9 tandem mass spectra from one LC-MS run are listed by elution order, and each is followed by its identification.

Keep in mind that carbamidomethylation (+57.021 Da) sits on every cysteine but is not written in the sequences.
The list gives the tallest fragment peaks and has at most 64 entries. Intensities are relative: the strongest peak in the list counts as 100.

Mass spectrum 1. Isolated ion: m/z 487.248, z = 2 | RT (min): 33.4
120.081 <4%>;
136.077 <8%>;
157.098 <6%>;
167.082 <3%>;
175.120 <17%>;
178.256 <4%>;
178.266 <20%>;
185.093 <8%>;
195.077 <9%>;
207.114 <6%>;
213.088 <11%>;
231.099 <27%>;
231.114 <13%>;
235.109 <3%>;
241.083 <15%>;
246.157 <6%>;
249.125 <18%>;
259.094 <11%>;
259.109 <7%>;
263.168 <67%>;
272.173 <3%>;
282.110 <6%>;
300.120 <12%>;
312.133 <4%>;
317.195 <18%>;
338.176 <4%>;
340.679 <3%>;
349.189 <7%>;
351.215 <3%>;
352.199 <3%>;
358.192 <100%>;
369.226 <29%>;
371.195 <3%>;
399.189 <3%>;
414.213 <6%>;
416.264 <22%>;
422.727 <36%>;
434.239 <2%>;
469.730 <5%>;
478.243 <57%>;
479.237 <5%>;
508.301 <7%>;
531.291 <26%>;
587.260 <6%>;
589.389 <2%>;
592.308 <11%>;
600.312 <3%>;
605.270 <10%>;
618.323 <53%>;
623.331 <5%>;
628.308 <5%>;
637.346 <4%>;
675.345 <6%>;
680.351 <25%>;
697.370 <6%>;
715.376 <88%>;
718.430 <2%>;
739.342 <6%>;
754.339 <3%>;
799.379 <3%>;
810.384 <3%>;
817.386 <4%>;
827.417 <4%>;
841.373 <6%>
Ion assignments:
175.120 → y(1)
272.173 → y(2)
369.226 → y(3)
263.168 → y(4)^2+
697.370 → y(6)
349.189 → y(6)^2+
422.727 → y(7)^2+
605.270 → b(5)
799.379 → b(7)
351.215 → y(3)-18
352.199 → y(3)-17
508.301 → y(4)-17
623.331 → y(5)-17
680.351 → y(6)-17
340.679 → y(6)-17^2+
827.417 → y(7)-17
414.213 → y(7)-17^2+
259.109 → b(2)-18
587.260 → b(5)-18
249.125 → a(2)
478.243 → p-18^2+
120.081 → imm(F)
ID: EFGDRPPR [near certain]
Explained intensity: 37% | Backbone bonds with an ion: 6 of 7 | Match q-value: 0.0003 | Precursor neutral mass: 972.481 Da
Probably mixed in: EEPSDVAAR/2 at m/z 487.23, with y(2) 246.157, b(2) 259.094, y(3) 317.195, y(4) 416.264, y(5) 531.291, y(6) 618.323, y(7) 715.376

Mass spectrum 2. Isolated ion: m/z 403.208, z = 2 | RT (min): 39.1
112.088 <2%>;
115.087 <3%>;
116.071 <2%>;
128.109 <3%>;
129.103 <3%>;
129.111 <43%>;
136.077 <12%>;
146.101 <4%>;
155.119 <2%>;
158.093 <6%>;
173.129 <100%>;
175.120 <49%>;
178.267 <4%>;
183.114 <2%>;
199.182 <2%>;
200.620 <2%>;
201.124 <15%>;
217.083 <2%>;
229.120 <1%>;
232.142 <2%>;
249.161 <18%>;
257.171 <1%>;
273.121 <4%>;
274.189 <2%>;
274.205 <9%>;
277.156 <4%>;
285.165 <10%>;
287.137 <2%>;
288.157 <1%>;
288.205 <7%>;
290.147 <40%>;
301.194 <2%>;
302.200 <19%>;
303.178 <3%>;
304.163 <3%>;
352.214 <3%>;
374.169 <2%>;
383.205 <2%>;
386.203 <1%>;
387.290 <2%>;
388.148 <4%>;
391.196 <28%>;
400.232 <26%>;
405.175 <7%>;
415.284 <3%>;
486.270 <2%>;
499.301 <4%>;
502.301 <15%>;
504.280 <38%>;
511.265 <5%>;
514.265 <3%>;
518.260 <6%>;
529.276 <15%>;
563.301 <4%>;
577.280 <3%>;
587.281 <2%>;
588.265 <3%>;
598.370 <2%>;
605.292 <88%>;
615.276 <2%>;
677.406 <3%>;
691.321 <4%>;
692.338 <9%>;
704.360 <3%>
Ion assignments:
175.120 → y(1)
290.147 → y(2)
405.175 → y(3)
518.260 → y(4)
605.292 → y(5)
704.360 → y(6)
201.124 → b(2)
288.157 → b(3)
158.093 → y(1)-17
273.121 → y(2)-17
388.148 → y(3)-17
587.281 → y(5)-18
588.265 → y(5)-17
183.114 → b(2)-18
173.129 → a(2)
229.120 → internal-LD
112.088 → imm(R-17)
ID: TVSLDDR [near certain]
Explained intensity: 50% | Backbone bonds with an ion: 6 of 6 | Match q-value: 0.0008 | Precursor neutral mass: 804.401 Da
Probably mixed in: LYEPAGR/2 at m/z 403.22, with y(2) 232.142, b(2) 277.156, y(3) 303.178, y(4) 400.232, y(5) 529.276, y(6) 692.338

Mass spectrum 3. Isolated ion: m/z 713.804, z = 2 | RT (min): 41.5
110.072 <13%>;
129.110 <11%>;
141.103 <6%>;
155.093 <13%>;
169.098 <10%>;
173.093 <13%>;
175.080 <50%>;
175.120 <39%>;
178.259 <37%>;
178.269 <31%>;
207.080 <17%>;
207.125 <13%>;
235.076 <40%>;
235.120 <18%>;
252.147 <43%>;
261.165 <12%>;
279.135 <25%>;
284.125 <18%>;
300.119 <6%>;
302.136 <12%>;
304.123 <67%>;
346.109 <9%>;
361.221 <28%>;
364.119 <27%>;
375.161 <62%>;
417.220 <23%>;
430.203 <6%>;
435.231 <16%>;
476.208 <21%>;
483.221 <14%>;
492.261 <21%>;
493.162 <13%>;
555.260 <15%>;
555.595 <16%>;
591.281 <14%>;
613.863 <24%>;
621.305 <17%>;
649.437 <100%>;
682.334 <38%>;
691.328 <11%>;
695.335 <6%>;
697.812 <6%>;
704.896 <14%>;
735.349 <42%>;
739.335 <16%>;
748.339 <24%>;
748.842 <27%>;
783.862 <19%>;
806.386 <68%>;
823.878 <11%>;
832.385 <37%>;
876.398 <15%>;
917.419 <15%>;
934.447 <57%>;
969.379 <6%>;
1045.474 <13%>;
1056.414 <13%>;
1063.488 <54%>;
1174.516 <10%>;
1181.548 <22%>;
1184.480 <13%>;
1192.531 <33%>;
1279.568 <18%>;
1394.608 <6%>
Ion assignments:
175.120 → y(1)
361.221 → y(3)
492.261 → y(4)
621.305 → y(5)
735.349 → y(6)
806.386 → y(7)
934.447 → y(8)
1063.488 → y(9)
1192.531 → y(10)
1279.568 → y(11)
235.076 → b(2)
364.119 → b(3)
493.162 → b(4)
917.419 → y(8)-17
1045.474 → y(9)-18
1174.516 → y(10)-18
300.119 → b(3)-64
346.109 → b(3)-18
207.080 → a(2)
ID: M[Oxidation]SEEQANEMSVR [near certain]
Explained intensity: 35% | Backbone bonds with an ion: 10 of 11 | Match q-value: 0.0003 | Precursor neutral mass: 1425.593 Da

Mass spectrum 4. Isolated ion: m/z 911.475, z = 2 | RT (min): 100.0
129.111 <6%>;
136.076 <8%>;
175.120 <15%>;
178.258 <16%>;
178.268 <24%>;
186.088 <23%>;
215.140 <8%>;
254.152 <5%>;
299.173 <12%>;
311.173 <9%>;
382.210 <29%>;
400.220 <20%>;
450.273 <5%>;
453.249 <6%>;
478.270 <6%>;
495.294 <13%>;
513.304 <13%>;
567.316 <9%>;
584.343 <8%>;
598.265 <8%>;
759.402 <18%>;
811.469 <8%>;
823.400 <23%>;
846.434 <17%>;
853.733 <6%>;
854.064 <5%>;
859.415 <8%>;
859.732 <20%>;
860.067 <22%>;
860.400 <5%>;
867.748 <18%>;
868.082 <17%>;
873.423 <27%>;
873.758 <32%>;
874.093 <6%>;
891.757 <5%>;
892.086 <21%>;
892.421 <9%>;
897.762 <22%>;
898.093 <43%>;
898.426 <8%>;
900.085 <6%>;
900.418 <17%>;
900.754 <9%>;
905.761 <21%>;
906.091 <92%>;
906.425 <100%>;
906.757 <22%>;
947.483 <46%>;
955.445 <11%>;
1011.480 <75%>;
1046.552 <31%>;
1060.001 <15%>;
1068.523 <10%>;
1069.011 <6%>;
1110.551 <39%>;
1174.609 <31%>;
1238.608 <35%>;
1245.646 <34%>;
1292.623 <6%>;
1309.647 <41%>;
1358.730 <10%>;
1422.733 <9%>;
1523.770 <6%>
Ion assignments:
175.120 → y(1)
823.400 → y(7)
1011.480 → y(9)
1110.551 → y(10)
1238.608 → y(11)
1309.647 → y(12)
1422.733 → y(13)
1523.770 → y(14)
186.088 → b(2)
299.173 → b(3)
400.220 → b(4)
513.304 → b(5)
584.343 → b(6)
811.469 → b(8)
759.402 → y(7)-64
846.434 → y(8)-64
892.421 → y(8)-18
947.483 → y(9)-64
1046.552 → y(10)-64
1174.609 → y(11)-64
1245.646 → y(12)-64
1292.623 → y(12)-17
1358.730 → y(13)-64
382.210 → b(4)-18
495.294 → b(5)-18
567.316 → b(6)-17
ID: ANITLAQVTSPTTM[Oxidation]TTR [near certain]
Explained intensity: 46% | Backbone bonds with an ion: 9 of 16 | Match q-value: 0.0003 | Precursor neutral mass: 1820.935 Da

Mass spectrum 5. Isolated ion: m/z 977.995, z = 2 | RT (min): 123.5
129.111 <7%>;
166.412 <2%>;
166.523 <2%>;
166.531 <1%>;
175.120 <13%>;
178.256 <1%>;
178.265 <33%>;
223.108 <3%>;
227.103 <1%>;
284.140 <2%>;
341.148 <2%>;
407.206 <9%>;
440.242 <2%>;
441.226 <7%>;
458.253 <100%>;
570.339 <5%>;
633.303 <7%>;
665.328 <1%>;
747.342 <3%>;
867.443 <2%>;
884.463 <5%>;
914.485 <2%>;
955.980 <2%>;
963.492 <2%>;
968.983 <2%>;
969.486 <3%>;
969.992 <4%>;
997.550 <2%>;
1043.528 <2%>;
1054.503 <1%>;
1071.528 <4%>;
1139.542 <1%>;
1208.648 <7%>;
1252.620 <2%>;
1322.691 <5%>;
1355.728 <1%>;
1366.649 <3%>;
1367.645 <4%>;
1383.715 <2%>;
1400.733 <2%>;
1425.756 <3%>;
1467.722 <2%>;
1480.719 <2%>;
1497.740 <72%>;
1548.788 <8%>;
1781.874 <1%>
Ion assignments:
175.120 → y(1)
458.253 → y(3)
884.463 → y(7)
997.550 → y(8)
1208.648 → y(10)
1322.691 → y(11)
1548.788 → y(13)
407.206 → b(3)
633.303 → b(5)
747.342 → b(6)
1071.528 → b(9)
1497.740 → b(13)
440.242 → y(3)-18
441.226 → y(3)-17
867.443 → y(7)-17
1054.503 → b(9)-17
1480.719 → b(13)-17
223.108 → a(2)
1043.528 → a(9)
968.983 → p-18^2+
969.486 → p-17^2+
227.103 → internal-PE
284.140 → internal-PW
341.148 → internal-PEN
665.328 → internal-PENPNL
969.992 → p-17^2+ M+1
ID: SYRPENPNLPTLDPWR [very likely]
Explained intensity: 78% | Backbone bonds with an ion: 7 of 15 | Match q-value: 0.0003 | Precursor neutral mass: 1953.975 Da

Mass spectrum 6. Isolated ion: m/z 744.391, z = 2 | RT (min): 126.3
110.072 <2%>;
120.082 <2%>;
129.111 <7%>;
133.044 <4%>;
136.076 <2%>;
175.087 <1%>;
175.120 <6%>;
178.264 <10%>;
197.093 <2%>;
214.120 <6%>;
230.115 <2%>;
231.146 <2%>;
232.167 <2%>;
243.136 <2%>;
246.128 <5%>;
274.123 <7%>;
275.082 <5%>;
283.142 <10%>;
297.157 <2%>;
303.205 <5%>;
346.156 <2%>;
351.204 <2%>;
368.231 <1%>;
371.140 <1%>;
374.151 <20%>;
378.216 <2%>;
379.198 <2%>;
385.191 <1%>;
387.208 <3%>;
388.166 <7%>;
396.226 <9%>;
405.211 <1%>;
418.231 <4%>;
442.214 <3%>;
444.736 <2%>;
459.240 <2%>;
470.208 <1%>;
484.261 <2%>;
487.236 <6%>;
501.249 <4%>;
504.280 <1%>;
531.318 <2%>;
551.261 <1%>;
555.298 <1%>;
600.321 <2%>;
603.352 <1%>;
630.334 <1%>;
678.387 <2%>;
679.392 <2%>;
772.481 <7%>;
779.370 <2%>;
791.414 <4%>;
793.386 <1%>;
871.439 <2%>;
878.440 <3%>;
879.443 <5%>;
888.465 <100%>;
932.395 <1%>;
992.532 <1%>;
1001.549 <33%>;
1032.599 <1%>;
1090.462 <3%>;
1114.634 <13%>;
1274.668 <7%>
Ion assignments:
175.120 → y(1)
405.211 → y(3)
504.280 → y(4)
603.352 → y(5)
791.414 → y(7)
888.465 → y(8)
444.736 → y(8)^2+
1001.549 → y(9)
1114.634 → y(10)
1274.668 → y(11)
214.120 → b(2)
374.151 → b(3)
487.236 → b(4)
600.321 → b(5)
387.208 → y(7)-18^2+
871.439 → y(8)-17
197.093 → b(2)-17
470.208 → b(4)-17
346.156 → a(3)
459.240 → a(4)
246.128 → internal-CI-28
274.123 → internal-CI
275.082 → internal-NC
385.191 → internal-PGMV
388.166 → internal-NCI
484.261 → internal-CILP
501.249 → internal-NCIL
133.044 → imm(C(cam))
ID: VNCILPGMVVTER [near certain]
Explained intensity: 70% | Backbone bonds with an ion: 9 of 12 | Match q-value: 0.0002 | Precursor neutral mass: 1486.767 Da

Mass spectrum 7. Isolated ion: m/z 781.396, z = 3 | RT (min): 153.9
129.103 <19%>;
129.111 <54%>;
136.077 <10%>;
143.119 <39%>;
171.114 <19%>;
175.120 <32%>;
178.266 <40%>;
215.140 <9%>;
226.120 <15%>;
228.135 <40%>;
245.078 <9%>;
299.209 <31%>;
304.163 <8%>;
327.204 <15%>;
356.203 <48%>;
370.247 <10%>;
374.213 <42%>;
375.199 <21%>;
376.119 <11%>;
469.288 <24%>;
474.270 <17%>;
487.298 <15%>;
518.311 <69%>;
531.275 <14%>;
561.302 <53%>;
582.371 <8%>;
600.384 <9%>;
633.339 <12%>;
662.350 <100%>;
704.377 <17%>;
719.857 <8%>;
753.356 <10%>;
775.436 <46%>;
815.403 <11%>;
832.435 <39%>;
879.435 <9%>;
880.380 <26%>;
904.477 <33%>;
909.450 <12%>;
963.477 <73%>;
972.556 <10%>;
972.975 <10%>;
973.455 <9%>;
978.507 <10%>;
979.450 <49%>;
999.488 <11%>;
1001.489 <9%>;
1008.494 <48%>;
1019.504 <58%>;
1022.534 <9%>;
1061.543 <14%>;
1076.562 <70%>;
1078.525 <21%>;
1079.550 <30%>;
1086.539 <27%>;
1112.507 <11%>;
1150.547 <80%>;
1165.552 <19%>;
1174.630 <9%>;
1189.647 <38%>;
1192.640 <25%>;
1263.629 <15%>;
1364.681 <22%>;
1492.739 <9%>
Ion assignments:
175.120 → y(1)
304.163 → y(2)
375.199 → y(3)
474.270 → y(4)
561.302 → y(5)
662.350 → y(6)
775.436 → y(7)
904.477 → y(8)
1019.504 → y(9)
1150.547 → y(10)
1263.629 → y(11)
1364.681 → y(12)
1492.739 → y(13)
815.403 → y(14)^2+
972.975 → y(17)^2+
1008.494 → y(18)^2+
1086.539 → y(20)^2+
171.114 → b(2)
228.135 → b(3)
327.204 → b(4)
978.507 → b(10)
1079.550 → b(11)
1192.640 → b(12)
719.857 → b(14)^2+
1001.489 → y(9)-18
999.488 → y(18)-18^2+
832.435 → b(9)-18
1061.543 → b(11)-18
531.275 → b(11)-18^2+
1174.630 → b(12)-18
143.119 → a(2)
299.209 → a(4)
215.140 → internal-TI
245.078 → internal-DE
376.119 → internal-MDE
ID: GLGVAEVSHQTIMDELTSVAER [near certain]
Explained intensity: 55% | Backbone bonds with an ion: 18 of 21 | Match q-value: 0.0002 | Precursor neutral mass: 2341.166 Da

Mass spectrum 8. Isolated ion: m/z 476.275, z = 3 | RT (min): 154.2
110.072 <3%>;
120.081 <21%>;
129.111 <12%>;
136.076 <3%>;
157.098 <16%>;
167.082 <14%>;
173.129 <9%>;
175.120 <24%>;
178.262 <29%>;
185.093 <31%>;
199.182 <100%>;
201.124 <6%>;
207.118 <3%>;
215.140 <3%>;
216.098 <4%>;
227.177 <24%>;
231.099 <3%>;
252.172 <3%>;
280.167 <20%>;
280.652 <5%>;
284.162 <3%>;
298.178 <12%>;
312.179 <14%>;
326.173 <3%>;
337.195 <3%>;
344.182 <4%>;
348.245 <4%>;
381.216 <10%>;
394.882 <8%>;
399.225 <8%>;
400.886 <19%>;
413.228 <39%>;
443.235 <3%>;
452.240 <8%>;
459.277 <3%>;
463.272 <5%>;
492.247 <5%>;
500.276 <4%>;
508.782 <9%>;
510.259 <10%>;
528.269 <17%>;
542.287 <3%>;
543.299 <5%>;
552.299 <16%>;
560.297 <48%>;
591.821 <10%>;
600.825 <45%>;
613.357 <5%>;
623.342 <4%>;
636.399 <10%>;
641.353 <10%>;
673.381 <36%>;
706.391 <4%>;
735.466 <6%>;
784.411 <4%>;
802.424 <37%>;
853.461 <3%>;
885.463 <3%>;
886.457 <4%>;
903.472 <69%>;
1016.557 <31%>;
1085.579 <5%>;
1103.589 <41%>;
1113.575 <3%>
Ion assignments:
175.120 → y(1)
312.179 → y(2)
413.228 → y(3)
207.118 → y(3)^2+
560.297 → y(4)
280.652 → y(4)^2+
673.381 → y(5)
337.195 → y(5)^2+
802.424 → y(6)
903.472 → y(7)
452.240 → y(7)^2+
1016.557 → y(8)
508.782 → y(8)^2+
1103.589 → y(9)
552.299 → y(9)^2+
600.825 → y(10)^2+
400.886 → y(10)^3+
227.177 → b(2)
542.287 → y(4)-18
784.411 → y(6)-18
885.463 → y(7)-18
443.235 → y(7)-18^2+
1085.579 → y(9)-18
591.821 → y(10)-18^2+
199.182 → a(2)
157.098 → internal-PS-28
167.082 → internal-PS-18
173.129 → internal-SL-28
185.093 → internal-PS
201.124 → internal-SL
215.140 → internal-LT
231.099 → internal-TE
280.167 → internal-LPS-18
298.178 → internal-LPS
326.173 → internal-LTE-18
344.182 → internal-LTE
399.225 → internal-PSLT
528.269 → internal-PSLTE
641.353 → internal-PSLTEL
110.072 → imm(H)
120.081 → imm(F)
ID: LLPSLTELFTHR [near certain]
Explained intensity: 84% | Backbone bonds with an ion: 10 of 11 | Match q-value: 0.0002 | Precursor neutral mass: 1425.803 Da

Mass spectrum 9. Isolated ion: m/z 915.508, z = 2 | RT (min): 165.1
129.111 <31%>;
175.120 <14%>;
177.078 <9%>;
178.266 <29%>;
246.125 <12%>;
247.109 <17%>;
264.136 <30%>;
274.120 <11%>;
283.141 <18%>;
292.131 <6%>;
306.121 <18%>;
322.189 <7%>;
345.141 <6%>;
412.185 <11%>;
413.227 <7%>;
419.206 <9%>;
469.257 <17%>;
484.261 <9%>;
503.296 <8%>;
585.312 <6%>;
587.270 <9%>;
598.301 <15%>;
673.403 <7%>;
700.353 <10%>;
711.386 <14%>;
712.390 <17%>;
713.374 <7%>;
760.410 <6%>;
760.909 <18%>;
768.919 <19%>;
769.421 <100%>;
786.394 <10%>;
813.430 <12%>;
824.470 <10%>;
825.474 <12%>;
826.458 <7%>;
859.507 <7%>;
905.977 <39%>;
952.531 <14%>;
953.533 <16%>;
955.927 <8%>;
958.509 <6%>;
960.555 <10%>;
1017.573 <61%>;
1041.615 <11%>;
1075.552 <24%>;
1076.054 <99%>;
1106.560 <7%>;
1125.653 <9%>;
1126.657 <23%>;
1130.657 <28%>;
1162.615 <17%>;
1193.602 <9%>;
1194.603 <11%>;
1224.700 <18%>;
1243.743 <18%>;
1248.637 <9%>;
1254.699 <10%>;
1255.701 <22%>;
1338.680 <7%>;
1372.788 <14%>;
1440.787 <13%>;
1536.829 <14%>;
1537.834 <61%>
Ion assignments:
175.120 → y(1)
503.296 → y(4)
673.403 → y(6)
859.507 → y(8)
960.555 → y(9)
1017.573 → y(10)
1130.657 → y(11)
1243.743 → y(12)
1372.788 → y(13)
345.141 → b(4)
587.270 → b(6)
700.353 → b(7)
ID: TGDALELIGTSVAVSQLR [near certain]
Explained intensity: 17% | Backbone bonds with an ion: 10 of 17 | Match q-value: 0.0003 | Precursor neutral mass: 1829.001 Da

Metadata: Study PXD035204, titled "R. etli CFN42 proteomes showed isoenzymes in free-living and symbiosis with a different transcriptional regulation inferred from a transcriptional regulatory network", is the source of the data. The sample under study is from Rhizobium etli CFN 42. Experimental condition: strain: CFN42; material: bacteroids from root nodules; setting: symbiosis with Phaseolus vulgaris; time: 18 days post-inoculation. Enzyme: trypsin. Instrument: LTQ (fragmentation by HCD).